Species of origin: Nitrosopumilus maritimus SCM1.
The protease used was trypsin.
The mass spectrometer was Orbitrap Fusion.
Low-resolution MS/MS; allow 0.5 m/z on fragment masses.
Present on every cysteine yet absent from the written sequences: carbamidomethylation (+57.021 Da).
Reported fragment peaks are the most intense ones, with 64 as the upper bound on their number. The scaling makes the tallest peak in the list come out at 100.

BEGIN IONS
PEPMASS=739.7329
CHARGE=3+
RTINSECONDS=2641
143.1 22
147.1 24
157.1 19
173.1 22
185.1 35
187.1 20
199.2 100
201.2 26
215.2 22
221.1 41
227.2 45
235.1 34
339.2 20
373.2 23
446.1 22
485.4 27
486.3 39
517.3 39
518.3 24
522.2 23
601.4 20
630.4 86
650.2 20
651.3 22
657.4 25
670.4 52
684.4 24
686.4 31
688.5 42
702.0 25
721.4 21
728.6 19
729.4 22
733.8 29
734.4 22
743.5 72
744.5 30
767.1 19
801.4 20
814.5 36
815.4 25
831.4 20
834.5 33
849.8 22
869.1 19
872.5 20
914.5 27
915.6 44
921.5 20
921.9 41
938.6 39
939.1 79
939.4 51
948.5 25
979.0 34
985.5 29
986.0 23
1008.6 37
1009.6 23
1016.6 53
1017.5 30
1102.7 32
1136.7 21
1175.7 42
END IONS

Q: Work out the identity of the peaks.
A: y1 at 147.1, a2 at 199.2, b2 at 227.2, y4 at 446.1, b5 at 486.3, y5 at 517.3, b12++ at 601.4, y6 at 630.4, b7 at 686.4, p-H2O+++ at 733.8, y7 at 743.5, y7 isotope at 744.5, y8 at 814.5, y8 isotope at 815.4, b9 at 914.5, y9 at 915.6, y10 at 1016.6, y10 isotope at 1017.5, b11 at 1102.7

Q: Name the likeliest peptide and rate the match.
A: ILASTEALDMGVTTALIANGQK (secure)

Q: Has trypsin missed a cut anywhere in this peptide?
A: The peptide contains none.

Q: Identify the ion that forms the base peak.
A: m/z 199.2 is identified as a2, representing the first 2 residues (IL), charge 1+, minus CO.